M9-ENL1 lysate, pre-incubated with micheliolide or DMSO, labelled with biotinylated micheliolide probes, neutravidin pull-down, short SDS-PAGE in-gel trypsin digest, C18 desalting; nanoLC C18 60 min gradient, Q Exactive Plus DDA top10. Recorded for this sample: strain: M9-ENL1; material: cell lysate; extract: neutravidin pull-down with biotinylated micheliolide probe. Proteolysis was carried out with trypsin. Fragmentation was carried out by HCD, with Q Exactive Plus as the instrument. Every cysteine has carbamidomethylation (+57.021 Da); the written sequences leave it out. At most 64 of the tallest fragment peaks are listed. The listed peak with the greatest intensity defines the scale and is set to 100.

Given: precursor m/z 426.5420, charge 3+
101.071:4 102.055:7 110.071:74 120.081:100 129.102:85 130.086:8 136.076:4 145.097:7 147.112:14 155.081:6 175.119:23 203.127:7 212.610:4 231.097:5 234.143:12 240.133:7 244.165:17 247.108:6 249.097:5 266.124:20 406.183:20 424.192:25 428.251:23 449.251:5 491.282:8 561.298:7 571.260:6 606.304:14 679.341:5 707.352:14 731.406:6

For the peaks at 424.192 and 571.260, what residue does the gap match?
They sit 147.068 apart, and that matches phenylalanine (F) (residue mass 147.068).

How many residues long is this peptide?
11 amino acid residues.

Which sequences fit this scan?
HQGTFTDEKSK [0.99]

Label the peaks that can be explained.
{"immonium Q": 101.071, "immonium E": 102.055, "immonium H": 110.071, "immonium F": 120.081, "y1-H2O": 129.102, "y1-NH3": 130.086, "y1": 147.112, "y2": 234.143, "b2-NH3": 249.097, "b2": 266.124, "b4-H2O": 406.183, "b4": 424.192, "y4": 491.282, "b5": 571.260, "y5": 606.304, "y6": 707.352}